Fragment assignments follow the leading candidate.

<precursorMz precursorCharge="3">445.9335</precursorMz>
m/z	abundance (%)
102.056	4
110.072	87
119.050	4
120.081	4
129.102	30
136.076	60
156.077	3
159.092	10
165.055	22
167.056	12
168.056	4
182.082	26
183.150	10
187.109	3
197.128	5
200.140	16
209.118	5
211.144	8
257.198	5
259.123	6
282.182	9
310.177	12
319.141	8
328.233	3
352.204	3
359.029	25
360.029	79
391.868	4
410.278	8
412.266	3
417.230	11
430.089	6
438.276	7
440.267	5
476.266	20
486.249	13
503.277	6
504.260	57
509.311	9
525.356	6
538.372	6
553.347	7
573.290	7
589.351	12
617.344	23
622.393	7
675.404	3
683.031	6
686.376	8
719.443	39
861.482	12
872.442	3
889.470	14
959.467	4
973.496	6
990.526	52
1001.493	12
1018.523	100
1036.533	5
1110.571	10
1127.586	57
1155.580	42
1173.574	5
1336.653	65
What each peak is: y1 at 182.08, y2 at 310.18, y3 at 438.28, y4 at 509.31, y5 at 622.39, y6 at 719.44, b3 at 417.23, b3^2+ at 209.12, b4 at 504.26, b5 at 617.34, b4-H2O at 486.25, b5-CH4SO at 553.35, a4 at 476.27, a5 at 589.35, int PIA at 282.18, int AKK at 328.23, int PIAK at 410.28, int PIAKK at 538.37, Y immonium at 136.08
Likeliest peptide: RLM(+15.99)SLPIAKKY [99%]
Modified residues: oxidation on M3
Chemical formula: C61H106N16O15S
Error: +3.2 ppm
Intensity explained: 30%
Bond coverage: 8 of 10
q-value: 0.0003
From protein: Bombesin receptor-activated protein C6orf89 (C6orf89, Q6UWU4)
Location: 105-115
Residues the ladder does not order: R1-M3

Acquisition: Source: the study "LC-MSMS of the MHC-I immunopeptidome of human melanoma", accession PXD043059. The sample material stems from Homo sapiens. Sample conditions: extract: MHC class I immunoprecipitated peptides. Digestion: none; peptides measured without protease treatment. For these measurements the instrument was orbitrap.